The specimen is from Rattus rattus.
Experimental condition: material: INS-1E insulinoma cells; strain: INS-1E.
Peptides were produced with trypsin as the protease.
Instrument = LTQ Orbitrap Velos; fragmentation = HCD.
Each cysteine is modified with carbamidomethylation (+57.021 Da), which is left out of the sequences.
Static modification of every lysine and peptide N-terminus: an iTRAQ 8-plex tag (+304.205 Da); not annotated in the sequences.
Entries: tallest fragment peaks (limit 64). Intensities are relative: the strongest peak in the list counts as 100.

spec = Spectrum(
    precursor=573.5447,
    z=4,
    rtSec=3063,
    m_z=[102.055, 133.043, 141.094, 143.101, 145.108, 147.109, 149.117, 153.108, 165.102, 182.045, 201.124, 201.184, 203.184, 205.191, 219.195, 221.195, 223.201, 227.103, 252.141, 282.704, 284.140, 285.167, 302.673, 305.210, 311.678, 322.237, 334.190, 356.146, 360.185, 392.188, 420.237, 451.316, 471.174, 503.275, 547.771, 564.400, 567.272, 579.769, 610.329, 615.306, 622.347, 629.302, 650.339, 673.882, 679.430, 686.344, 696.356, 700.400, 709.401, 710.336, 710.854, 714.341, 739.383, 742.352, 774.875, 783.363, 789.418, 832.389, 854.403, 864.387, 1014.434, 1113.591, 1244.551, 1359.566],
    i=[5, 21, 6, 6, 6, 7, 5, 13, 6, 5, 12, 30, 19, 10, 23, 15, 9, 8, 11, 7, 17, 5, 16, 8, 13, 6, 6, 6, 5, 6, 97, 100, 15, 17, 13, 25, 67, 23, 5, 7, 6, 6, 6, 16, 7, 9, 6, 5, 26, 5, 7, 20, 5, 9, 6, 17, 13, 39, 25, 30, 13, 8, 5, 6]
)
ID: DM[Oxidation]FCAGRVPEEDLK
Match confidence: 99%
Next best: none
Modifications: oxidation on M2 | Precursor mass error: -2.2 ppm | Explained intensity: 56% | Bonds covered: 11 of 13 | Residues whose order the peaks leave open: G6-R7, P9-E10
Peak assignments:
- 102.055: imm E
- 133.043: imm C(cam)
- 227.103: int(PE)
- 282.704: y(2)++
- 285.167: int(AGR)
- 305.210: cleaved tag
- 356.146: int(PEE)
- 420.237: b(1)
- 451.316: y(1)
- 471.174: int(PEED)
- 503.275: b(2)-CH4SO
- 564.400: y(2)
- 567.272: b(2)
- 579.769: b(7)++
- 629.302: b(8)++
- 650.339: b(3)-CH4SO
- 673.882: y(9)++
- 679.430: y(3)
- 686.344: a(3)
- 700.400: y(10)-H2O++
- 709.401: y(10)++
- 714.341: b(3)
- 742.352: b(10)++
- 789.418: y(11)++
- 864.387: b(12)++